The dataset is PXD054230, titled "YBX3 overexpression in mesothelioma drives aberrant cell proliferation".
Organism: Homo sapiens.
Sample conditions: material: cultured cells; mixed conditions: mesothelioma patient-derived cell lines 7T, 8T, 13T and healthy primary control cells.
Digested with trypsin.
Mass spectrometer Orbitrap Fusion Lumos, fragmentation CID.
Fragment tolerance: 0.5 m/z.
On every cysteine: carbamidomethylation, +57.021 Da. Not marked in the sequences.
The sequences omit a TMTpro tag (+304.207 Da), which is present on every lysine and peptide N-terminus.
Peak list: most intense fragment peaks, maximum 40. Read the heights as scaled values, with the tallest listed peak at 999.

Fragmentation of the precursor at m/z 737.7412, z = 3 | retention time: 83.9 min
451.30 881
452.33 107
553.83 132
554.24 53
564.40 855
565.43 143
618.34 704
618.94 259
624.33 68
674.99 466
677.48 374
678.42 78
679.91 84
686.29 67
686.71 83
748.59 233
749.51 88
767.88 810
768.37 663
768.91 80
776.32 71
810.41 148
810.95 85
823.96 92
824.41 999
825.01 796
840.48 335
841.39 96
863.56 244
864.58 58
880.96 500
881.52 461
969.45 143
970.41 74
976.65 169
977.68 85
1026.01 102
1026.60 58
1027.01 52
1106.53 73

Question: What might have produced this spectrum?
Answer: SGYIDEHELDALLK
Est. probability: 0.99

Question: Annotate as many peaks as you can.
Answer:
451.30: y1
452.33: y1 M+1
554.24: b7^2
564.40: y2
565.43: y2 M+1
618.34: b8^2
674.99: b9^2
677.48: y3
678.42: y3 M+1
686.71: y9^2
748.59: y4
749.51: y4 M+1
767.88: b11^2
824.41: b12^2
840.48: b5
841.39: b5 M+1
863.56: y5
864.58: y5 M+1
880.96: b13^2
969.45: b6
970.41: b6 M+1
976.65: y6
977.68: y6 M+1
1106.53: b7

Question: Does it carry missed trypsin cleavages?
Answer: No.

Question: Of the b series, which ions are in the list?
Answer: b5, b6, b7, b8, b9, b11, b12 and b13.

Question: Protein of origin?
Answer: Calretinin (CALB2, P22676), residues 212 to 225.